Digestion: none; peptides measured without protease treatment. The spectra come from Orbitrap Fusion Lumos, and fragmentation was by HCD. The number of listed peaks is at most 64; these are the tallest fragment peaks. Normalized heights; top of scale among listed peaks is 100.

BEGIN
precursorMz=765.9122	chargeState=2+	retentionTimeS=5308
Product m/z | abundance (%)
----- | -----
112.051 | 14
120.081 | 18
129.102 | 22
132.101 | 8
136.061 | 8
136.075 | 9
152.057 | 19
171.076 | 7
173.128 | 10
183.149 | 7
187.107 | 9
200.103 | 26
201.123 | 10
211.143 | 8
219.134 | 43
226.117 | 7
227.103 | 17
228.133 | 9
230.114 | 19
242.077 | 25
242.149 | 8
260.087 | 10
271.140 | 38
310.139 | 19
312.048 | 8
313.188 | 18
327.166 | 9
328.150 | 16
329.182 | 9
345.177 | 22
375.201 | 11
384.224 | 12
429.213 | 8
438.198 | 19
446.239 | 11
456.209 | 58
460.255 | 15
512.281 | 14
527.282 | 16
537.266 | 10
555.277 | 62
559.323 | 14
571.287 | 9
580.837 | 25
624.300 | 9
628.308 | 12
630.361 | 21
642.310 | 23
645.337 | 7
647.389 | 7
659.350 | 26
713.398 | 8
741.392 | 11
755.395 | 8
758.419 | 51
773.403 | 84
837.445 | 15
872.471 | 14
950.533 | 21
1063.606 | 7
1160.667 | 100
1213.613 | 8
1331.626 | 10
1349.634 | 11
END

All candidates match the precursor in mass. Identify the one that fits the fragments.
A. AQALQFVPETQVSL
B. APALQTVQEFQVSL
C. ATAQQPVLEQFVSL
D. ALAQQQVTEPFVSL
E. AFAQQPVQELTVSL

Answer: A, AQALQFVPETQVSL.

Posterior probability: 0.99
Labelled peaks:
ion	m/z
y1	132.101
y2	219.134
y7	773.403
y8	872.471
b2	200.103
b3	271.140
b4	384.224
b5	512.281
b6	659.350
b7	758.419
b11	1213.613
y2-H2O	201.123
y7-H2O	755.395
b7-NH3	741.392
int PET-H2O	310.139
int QAL	313.188
int PET	328.150
int TQV	329.182
int QFV	375.201
int PETQ	456.209
int ALQF	460.255
int PETQV	555.277
int PETQVS	642.310
immonium F	120.081